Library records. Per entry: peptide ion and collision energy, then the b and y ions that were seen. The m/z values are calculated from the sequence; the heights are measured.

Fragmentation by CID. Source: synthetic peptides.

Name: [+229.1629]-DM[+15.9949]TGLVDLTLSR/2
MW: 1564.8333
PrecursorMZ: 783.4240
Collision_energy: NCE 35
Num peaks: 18
345.20 12 b1+
458.78 2 y8++
476.28 4 y4+
492.23 4 b2+
589.37 100 y5+
593.28 4 b3+
650.30 2 b4+
704.39 7 y6+
763.39 11 b5+
803.46 4 y7+
862.45 9 b6+
916.55 2 y8+
973.57 11 y9+
977.48 50 b7+
1074.62 5 y10+
1090.57 4 b8+
1191.61 2 b9+
1221.65 7 y11+

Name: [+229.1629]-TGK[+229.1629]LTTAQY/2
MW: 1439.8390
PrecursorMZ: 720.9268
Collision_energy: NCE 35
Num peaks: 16
310.14 1 y2+
331.22 2 b1+
381.18 2 y3+
429.79 5 b4++
480.32 7 b5++
482.22 1 y4+
530.84 13 b6++
555.82 8 y8++
566.36 31 b7++
630.39 100 b8++
745.50 1 b3+
858.58 2 b4+
959.63 3 b5+
1060.68 3 b6+
1110.64 4 y8+
1131.71 6 b7+

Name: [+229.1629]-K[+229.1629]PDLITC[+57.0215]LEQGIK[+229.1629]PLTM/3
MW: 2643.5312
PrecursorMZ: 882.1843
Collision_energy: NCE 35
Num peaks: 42
294.22 2 b1++
400.26 25 b3++
456.80 3 b4++
461.24 15 y4+
513.34 8 b5++
558.84 1 y8++
563.87 5 b6++
587.43 7 b1+
623.36 1 y9++
643.88 13 b7++
679.90 3 y10++
684.48 2 b2+
700.42 22 b8++
759.91 3 y11++
764.94 63 b9++
799.51 34 b3+
810.44 3 y12++
818.50 50 y5+
828.97 62 b10++
857.48 32 b11++
866.98 8 y13++
912.59 2 b4+
914.03 37 b12++
923.52 1 y14++
931.58 10 y6+
981.04 1 y15++
988.61 34 y7+
1025.68 6 b5+
1029.56 3 y16++
1092.66 100 b13++
1116.66 16 y8+
1126.72 2 b6+
1141.18 1 b14++
1197.72 4 b15++
1245.71 12 y9+
1358.79 3 y10+
1399.84 3 b8+
1518.82 1 y11+
1528.88 4 b9+
1619.87 2 y12+
1656.94 1 b10+
1846.04 3 y14+

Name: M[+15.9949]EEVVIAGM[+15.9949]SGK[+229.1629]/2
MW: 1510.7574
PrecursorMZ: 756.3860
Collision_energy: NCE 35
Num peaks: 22
277.09 1 b2+
376.28 10 y1+
406.13 8 b3+
433.30 8 y2+
505.20 10 b4+
520.33 12 y3+
604.26 18 b5+
618.35 4 y10++
667.36 7 y4+
682.87 2 y11++
717.35 19 b6+
724.39 100 y5+
788.39 23 b7+
795.42 38 y6+
845.41 4 b8+
908.51 27 y7+
992.44 10 b9+
1007.58 14 y8+
1079.47 9 b10+
1106.64 3 y9+
1136.50 4 b11+
1235.69 3 y10+

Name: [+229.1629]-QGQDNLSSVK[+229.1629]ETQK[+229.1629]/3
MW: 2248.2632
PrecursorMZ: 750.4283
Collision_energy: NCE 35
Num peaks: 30
358.23 14 b1+
376.28 14 y1+
415.25 5 b2+
504.33 8 y2+
543.31 8 b3+
546.34 17 y5++
595.88 13 y6++
605.38 29 y3+
639.40 17 y7++
658.34 63 b4+
682.91 19 y8++
734.42 19 y4+
739.45 10 y9++
758.43 13 b10++
772.38 14 b5+
796.47 100 y10++
822.95 38 b11++
853.99 8 y11++
873.48 11 b12++
885.46 10 b6+
918.02 8 y12++
937.50 30 b13++
946.53 67 y13++
972.49 8 b7+
1059.53 5 b8+
1091.68 13 y5+
1158.60 6 b9+
1190.75 3 y6+
1277.78 3 y7+
1364.81 3 y8+

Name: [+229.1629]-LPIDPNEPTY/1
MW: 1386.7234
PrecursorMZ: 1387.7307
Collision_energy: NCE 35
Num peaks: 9
553.39 6 b3+
668.42 100 b4+
720.32 8 y6+
835.35 3 y7+
879.51 4 b6+
1008.56 33 b7+
1045.48 28 y9+
1105.61 4 b8+
1206.66 10 b9+

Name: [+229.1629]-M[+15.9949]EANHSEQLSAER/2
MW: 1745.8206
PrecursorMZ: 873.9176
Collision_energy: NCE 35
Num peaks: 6
703.37 33 y6+
832.42 100 y7+
919.45 33 y8+
1056.51 33 y9+
1241.59 33 y11+
1572.72 33 b12+